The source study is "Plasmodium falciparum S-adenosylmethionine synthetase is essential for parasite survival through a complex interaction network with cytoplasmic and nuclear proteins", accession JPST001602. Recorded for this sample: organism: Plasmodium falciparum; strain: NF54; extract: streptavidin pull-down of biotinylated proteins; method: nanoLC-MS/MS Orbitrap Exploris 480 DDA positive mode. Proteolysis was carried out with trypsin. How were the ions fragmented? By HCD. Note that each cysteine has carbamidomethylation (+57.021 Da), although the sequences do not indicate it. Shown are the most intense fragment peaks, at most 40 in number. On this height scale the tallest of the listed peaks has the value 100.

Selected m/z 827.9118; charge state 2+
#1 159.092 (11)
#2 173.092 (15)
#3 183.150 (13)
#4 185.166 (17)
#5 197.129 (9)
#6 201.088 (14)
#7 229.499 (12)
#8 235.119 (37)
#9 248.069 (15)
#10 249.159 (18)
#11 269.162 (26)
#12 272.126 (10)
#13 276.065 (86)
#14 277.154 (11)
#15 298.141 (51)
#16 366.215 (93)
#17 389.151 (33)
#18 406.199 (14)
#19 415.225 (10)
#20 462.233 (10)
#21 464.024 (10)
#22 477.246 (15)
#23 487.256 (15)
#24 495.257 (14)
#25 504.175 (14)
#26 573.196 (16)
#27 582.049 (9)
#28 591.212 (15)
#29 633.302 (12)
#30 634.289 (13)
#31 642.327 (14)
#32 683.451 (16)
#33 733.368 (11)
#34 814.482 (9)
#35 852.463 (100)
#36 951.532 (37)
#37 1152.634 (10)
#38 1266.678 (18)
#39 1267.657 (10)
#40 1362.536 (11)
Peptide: DCIDSIVPIFEPHI (firm, 99%)
Modified residues: only the fixed ones | Mass error: +1.1 ppm | Matched intensity: 64% | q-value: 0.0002 | Observed mass: 1653.809 Da | Residues whose order the peaks leave open: D1-C2, P8-I9, H13-I14
Assigned peaks:
* 269.16 = y2
* 366.22 = y3
* 495.26 = y4
* 642.33 = y5
* 852.46 = y7
* 951.53 = y8
* 1266.68 = y11
* 276.07 = b2
* 389.15 = b3
* 504.18 = b4
* 591.21 = b5
* 477.25 = y4-H2O
* 573.20 = b5-H2O
* 248.07 = a2
* 197.13 = int(VP)
* 235.12 = int(PH)
* 487.26 = int(PIFE)